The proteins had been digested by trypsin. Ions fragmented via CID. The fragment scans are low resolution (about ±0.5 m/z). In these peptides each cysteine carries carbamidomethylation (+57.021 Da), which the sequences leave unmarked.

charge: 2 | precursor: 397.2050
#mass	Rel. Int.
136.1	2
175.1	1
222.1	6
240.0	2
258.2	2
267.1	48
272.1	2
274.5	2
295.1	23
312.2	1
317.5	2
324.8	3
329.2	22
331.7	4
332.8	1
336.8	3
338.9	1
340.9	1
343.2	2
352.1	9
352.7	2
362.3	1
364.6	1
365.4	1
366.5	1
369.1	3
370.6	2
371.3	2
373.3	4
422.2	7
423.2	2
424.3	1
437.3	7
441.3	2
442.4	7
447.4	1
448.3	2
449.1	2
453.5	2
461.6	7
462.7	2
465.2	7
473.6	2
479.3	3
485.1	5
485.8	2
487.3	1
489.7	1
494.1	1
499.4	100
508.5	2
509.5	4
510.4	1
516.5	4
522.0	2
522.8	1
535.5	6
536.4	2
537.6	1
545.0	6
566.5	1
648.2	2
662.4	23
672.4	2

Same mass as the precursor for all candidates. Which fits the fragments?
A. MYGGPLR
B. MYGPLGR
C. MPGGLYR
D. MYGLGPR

Candidate D. Matched ions (b and y): 8 for A, 9 for B, 5 for C and 12 for D.

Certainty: 0.99
Annotated peaks:
- y5, 499.4
- a2, 267.1
- b2, 295.1
- y6, 662.4
- y3, 329.2
- b3, 352.1
- b4, 465.2
- y4, 442.4